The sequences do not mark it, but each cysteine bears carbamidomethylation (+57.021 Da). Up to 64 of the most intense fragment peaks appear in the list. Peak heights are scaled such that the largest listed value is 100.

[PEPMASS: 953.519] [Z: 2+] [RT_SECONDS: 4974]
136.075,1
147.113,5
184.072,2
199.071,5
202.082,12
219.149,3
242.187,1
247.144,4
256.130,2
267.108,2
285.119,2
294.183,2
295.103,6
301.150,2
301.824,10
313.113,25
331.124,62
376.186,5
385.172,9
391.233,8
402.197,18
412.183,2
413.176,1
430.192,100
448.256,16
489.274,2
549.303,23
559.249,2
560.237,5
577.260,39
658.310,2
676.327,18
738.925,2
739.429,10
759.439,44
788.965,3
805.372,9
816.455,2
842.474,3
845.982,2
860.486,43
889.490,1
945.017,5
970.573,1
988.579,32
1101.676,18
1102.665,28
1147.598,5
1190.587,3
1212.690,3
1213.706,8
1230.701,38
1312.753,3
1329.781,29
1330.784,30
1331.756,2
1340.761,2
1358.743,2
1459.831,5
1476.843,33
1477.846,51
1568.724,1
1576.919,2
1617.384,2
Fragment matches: 147.11: y1; 184.07: int SN-H2O; 199.07: b2-H2O; 202.08: int SN; 219.15: int VF-CO; 242.19: int LK; 247.14: int VF; 256.13: int TGP; 294.18: y2; 301.15: int SNV; 313.11: b3-H2O; 331.12: b3; 376.19: int FVE; 391.23: y3; 402.20: a4; 412.18: b4-H2O; 430.19: b4; 448.26: y4; 549.30: y5; 559.25: b5-H2O; 560.24: b5-NH3; 577.26: b5; 676.33: b6; 738.93: y13^2+; 759.44: y7; 805.37: b7; 842.47: y8-H2O; 860.49: y8; 970.57: y9-H2O; 988.58: y9; 1101.68: y10; 1147.60: b10; 1212.69: y11-H2O; 1230.70: y11; 1312.75: y12-NH3; 1329.78: y12; 1330.78: y12 isotope; 1459.83: y13-NH3; 1476.84: y13; 1477.85: y13 isotope
Proposed sequence: [Acetyl]-SSNVFVELKTPITGPFK (prob. 99%)
Bonds covered: 13 of 16 | Taxon: Sordaria macrospora | Precursor neutral mass: 1905.023 Da

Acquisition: This sample is of Sordaria macrospora origin. Experimental condition: strain: R19027 (wild type); genotype: wild type; genome: PRJNA391581; material: mycelium; time: 7 days; medium: BMM liquid medium; method: trypsin digestion, pH 8. Proteolysis: trypsin.